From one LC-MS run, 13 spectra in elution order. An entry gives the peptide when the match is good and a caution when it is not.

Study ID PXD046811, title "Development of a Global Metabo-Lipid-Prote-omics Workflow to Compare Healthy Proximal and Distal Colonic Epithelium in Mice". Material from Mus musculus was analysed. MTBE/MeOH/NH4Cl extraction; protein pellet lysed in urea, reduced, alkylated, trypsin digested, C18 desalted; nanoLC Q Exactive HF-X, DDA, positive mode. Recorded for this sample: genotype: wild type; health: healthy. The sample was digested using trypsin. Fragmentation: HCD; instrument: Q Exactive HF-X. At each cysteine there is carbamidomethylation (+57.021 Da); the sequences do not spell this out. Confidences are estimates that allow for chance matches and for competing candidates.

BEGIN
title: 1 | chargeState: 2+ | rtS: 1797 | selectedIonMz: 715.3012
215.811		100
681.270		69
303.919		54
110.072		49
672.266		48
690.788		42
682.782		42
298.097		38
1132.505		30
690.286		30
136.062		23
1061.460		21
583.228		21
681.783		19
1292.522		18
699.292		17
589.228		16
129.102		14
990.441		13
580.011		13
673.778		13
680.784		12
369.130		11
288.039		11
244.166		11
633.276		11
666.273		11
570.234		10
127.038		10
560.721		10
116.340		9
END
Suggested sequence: HCAALEDSCPNR
Probability correct: 0.90
Molecular formula: C55H88N20O21S2 | Error: +0.3 ppm | Bonds covered: 5 of 11
Annotation: 110.072 (Imm-H), 298.097 (b2), 369.130 (b3), 633.276 (y5), 990.441 (y8), 1061.460 (y9), 1132.505 (y10), 1292.522 (y11)

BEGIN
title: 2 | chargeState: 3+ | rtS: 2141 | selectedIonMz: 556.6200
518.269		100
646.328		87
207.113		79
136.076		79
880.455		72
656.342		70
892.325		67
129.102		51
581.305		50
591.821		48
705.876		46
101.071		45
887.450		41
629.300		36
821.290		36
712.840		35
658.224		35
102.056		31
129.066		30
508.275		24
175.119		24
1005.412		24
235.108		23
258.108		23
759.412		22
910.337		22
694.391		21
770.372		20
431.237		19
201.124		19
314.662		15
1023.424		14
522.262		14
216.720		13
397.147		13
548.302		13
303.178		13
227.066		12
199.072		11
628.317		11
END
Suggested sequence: GAEVESSQPLRNPQR
Probability correct: 0.99
Molecular formula: C68H114N24O25 | Error: -0.3 ppm | Bonds covered: 7 of 14
Annotation: 101.071 (a2), 102.056 (Imm-E), 129.066 (b2), 175.119 (y1), 258.108 (b3), 303.178 (y2), 548.302 (y9++), 591.821 (y10++), 656.342 (y11++), 705.876 (y12++)
Further peaks fit a co-eluting peptide: EDCDRYALQSQQR (3+), giving 431.237 (y3), 518.269 (y4), 646.328 (y5), 759.412 (y6), 910.337 (b7), 1023.424 (b8)

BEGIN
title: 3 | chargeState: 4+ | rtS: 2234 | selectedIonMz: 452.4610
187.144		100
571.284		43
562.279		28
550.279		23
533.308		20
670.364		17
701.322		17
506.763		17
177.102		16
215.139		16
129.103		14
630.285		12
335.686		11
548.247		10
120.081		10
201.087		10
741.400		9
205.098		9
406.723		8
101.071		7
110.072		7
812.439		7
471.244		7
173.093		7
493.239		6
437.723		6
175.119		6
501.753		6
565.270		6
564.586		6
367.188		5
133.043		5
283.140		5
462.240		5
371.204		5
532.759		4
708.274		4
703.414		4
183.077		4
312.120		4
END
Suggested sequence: FREDCPQDREELGR
Probability correct: 0.90
Molecular formula: C73H115N25O27S | Error: +1.9 ppm | Bonds covered: 5 of 13
Annotation: 101.071 (Imm-Q), 120.081 (Imm-F), 133.043 (Imm-C(cam)), 175.119 (y1), 367.188 (y9+++), 371.204 (y6-H2O++), 437.723 (y7++), 493.239 (y8-NH3++), 501.753 (y8++), 548.247 (b4), 550.279 (y9++), 708.274 (b5), 741.400 (y6-H2O)

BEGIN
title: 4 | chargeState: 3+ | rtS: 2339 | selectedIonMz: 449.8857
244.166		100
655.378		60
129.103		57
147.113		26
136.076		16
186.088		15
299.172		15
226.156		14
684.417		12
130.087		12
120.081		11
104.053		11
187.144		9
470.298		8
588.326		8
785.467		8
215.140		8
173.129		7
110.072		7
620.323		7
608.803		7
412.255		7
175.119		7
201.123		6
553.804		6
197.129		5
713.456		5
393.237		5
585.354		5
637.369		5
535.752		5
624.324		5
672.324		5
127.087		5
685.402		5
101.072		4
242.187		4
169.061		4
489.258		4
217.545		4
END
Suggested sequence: MKEFMQKYDK
Probability correct: 0.60
Annotation: 101.072 (Imm-Q), 104.053 (Imm-M), 120.081 (Imm-F), 129.103 (y1-H2O), 130.087 (y1-NH3), 136.076 (Imm-Y), 147.113 (y1), 186.088 (b3-H2O++), 535.752 (y8-H2O++), 608.803 (y9++)

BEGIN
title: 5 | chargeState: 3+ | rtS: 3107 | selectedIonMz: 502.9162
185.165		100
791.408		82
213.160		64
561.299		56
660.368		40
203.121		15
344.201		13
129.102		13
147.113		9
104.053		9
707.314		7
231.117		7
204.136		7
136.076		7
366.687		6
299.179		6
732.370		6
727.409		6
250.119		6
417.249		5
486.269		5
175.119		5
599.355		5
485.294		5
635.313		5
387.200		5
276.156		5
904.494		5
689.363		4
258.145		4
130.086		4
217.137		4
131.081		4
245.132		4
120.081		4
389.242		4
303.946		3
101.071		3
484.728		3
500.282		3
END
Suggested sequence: SANKWSTPSGASWK
Probability correct: 0.60
Annotation: 129.102 (y1-H2O), 130.086 (y1-NH3), 131.081 (a2), 147.113 (y1), 366.687 (y7++), 635.313 (y6), 732.370 (y7)
Further peaks fit a co-eluting peptide: VIMVGSGGVGK (2+), giving 204.136 (y2), 213.160 (b2), 344.201 (b3), 417.249 (y5), 561.299 (y7), 660.368 (y8), 791.408 (y9), 904.494 (y10)

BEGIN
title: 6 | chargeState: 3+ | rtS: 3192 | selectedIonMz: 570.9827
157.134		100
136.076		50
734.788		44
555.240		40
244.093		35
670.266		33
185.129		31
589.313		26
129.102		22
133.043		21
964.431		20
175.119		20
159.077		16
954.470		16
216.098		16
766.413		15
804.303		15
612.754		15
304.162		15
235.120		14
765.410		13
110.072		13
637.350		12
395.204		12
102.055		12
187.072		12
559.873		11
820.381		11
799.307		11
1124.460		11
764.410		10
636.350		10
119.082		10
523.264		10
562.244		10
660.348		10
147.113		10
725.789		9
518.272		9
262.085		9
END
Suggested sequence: KYVVHPQISALNADR
Probability correct: 0.60
Annotation: 110.072 (Imm-H), 136.076 (Imm-Y), 175.119 (y1)
Further peaks fit a co-eluting peptide: DAGMQLQGYR (2+), giving 187.072 (b2), 244.093 (b3), 395.204 (y3), 523.264 (y4), 636.350 (y5), 764.410 (y6)

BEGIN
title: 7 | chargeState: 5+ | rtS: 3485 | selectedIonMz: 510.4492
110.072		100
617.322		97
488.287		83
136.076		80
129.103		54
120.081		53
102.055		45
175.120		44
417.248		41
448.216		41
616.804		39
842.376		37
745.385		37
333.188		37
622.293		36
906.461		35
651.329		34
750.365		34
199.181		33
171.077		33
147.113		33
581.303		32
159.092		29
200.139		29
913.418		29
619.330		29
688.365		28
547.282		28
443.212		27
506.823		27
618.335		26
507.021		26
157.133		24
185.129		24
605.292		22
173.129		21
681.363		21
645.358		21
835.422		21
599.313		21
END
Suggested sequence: KPFDPENTEEAEFHVDKSTTVK
Probability correct: 0.60
Annotation: 102.055 (Imm-E), 110.072 (Imm-H), 120.081 (Imm-F), 129.103 (y1-H2O), 147.113 (y1), 681.363 (y12++)

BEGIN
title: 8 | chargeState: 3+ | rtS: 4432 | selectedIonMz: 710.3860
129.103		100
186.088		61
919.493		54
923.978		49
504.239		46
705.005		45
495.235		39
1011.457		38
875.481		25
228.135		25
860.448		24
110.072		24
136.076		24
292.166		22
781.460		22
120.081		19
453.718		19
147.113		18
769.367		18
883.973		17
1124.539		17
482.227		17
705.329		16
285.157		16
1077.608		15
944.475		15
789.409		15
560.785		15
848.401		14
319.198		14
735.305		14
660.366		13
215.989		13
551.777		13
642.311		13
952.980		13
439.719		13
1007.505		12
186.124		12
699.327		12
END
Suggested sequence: YKAGGVASGLNHVLTNDLTAK
Probability correct: 0.90
Molecular formula: C93H153N27O30 | Error: +4.0 ppm | Bonds covered: 5 of 20
Annotation: 110.072 (Imm-H), 129.103 (y1-H2O), 136.076 (Imm-Y), 147.113 (y1), 228.135 (int. GVA), 292.166 (b2), 319.198 (y3), 875.481 (y8), 883.973 (y18++), 919.493 (y19++)
Further peaks fit a co-eluting peptide: ANVPNKVIQCFAETGQVQK (3+), giving 186.088 (b2), 285.157 (b3), 660.366 (y6), 789.409 (y7), 860.448 (y8)

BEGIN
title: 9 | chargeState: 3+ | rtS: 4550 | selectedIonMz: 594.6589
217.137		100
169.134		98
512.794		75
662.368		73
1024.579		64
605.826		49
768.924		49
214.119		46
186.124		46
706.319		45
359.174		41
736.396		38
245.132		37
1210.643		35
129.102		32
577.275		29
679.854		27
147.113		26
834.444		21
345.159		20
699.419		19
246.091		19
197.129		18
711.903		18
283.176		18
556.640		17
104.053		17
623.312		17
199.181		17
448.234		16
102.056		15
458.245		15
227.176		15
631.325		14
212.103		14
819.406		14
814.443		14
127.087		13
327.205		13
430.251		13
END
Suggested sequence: GGPVILADEIKNPAMEK
Probability correct: 0.90
Molecular formula: C78H132N20O25S | Error: +8.7 ppm | Bonds covered: 6 of 16
Annotation: 102.056 (Imm-E), 104.053 (Imm-M), 129.102 (y1-H2O), 147.113 (y1), 212.103 (b3), 556.640 (y15+++), 623.312 (y11++), 679.854 (y12++), 736.396 (y13++)
Further peaks fit a co-eluting peptide: IMNVIGEPIDERGPIK (3+), giving 245.132 (b2), 359.174 (b3), 458.245 (b4), 699.419 (y6), 814.443 (y7), 1024.579 (y9), 1210.643 (y11)

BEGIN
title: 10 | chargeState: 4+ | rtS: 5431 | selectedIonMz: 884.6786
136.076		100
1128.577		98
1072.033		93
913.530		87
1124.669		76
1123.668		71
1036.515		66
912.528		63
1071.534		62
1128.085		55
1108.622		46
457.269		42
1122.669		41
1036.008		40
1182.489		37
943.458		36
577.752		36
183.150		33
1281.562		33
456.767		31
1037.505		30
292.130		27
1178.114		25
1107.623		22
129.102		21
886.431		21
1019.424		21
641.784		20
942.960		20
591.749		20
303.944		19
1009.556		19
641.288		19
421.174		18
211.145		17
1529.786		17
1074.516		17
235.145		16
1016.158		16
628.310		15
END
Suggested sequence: VYDLHGSCSYVLASVCHPKPGDEEFSIVLEK
Probability correct: 0.60
Annotation: 129.102 (y1-H2O), 136.076 (Imm-Y), 235.145 (a2), 591.749 (b10++), 628.310 (b5), 641.288 (b11++), 641.784 (b11++ M+1), 942.960 (y16++), 943.458 (y16++ M+1), 1019.424 (b9), 1036.008 (y18++), 1036.515 (y18++ M+1), 1071.534 (y19++), 1072.033 (y19++ M+1), 1128.085 (y20++), 1182.489 (b10), 1281.562 (b11)

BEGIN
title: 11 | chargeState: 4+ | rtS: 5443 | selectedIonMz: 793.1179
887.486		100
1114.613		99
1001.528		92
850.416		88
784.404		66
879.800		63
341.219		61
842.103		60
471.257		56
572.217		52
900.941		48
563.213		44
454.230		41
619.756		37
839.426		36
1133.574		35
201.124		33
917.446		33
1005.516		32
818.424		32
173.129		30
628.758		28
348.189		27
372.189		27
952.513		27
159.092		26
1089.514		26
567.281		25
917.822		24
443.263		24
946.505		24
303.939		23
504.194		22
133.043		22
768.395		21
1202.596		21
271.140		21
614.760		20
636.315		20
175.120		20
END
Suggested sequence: DGSFHHTCGGSLITPDWVLTAGHCISTSR
Probability correct: 0.90
Molecular formula: C135H205N41O44S2 | Error: -2.5 ppm | Bonds covered: 7 of 28
Annotation: 133.043 (Imm-C(cam)), 159.092 (Imm-W), 175.120 (y1), 563.213 (b11-H2O++), 567.281 (y15+++), 572.217 (b11++), 619.756 (b12-H2O++), 628.758 (b12++), 850.416 (y15++), 900.941 (y16++), 1005.516 (y18-NH3++), 1089.514 (y10), 1202.596 (y11)
Further peaks fit a co-eluting peptide: QFGGMLLAYSGVQSK (2+), giving 768.395 (y7), 818.424 (b8), 839.426 (y8), 952.513 (y9)

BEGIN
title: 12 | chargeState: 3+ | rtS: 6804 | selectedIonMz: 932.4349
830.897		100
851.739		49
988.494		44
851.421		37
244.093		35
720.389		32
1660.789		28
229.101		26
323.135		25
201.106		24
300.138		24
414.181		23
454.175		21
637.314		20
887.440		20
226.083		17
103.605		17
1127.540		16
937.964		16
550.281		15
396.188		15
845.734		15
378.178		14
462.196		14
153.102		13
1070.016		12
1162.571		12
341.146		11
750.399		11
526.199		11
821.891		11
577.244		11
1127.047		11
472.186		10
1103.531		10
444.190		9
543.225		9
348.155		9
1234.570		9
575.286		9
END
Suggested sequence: ENPMANYTTIPTEVMDHTISPFMR
Probability correct: 0.99
Molecular formula: C121H187N31O39S3 | Error: +2.3 ppm | Bonds covered: 13 of 23
Annotation: 201.106 (int. PM-CO), 226.083 (b2-H2O), 229.101 (int. PM), 244.093 (b2), 300.138 (int. PMA), 323.135 (b3-H2O), 341.146 (b3), 414.181 (int. NPMA), 444.190 (a4), 454.175 (b4-H2O), 472.186 (b4), 526.199 (b5-NH3), 543.225 (b5), 550.281 (y4), 577.244 (int. PMANY), 637.314 (y5), 750.399 (y6), 821.891 (y14-H2O++), 830.897 (y14++), 887.440 (y15++), 937.964 (y16++), 1070.016 (y18++), 1103.531 (y9), 1127.047 (y19++), 1127.540 (y19++ M+1), 1234.570 (y10), 1660.789 (y14)

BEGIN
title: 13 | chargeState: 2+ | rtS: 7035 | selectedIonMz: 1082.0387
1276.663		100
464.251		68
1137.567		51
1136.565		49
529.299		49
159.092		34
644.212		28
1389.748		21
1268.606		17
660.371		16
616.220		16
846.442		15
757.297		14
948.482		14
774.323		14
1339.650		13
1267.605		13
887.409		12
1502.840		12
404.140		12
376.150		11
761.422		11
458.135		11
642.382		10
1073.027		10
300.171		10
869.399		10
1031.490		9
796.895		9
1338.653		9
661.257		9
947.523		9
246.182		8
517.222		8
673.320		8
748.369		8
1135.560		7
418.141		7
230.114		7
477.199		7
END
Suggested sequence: QECGWLLPTMTGFLPADVK
Probability correct: 0.90
Molecular formula: C98H151N23O28S2 | Error: +4.1 ppm | Bonds covered: 8 of 18
Annotation: 159.092 (Imm-W), 230.114 (a2), 246.182 (y2), 300.171 (int. WL), 404.140 (int. CGW), 418.141 (b3), 458.135 (b4-NH3), 517.222 (int. CGWL), 529.299 (y5), 642.382 (y6), 644.212 (b5-NH3), 757.297 (b6-NH3), 774.323 (b6), 869.399 (b7-H2O), 887.409 (b7), 947.523 (y9), 1073.027 (precursor-H2O++), 1276.663 (y12), 1389.748 (y13), 1502.840 (y14)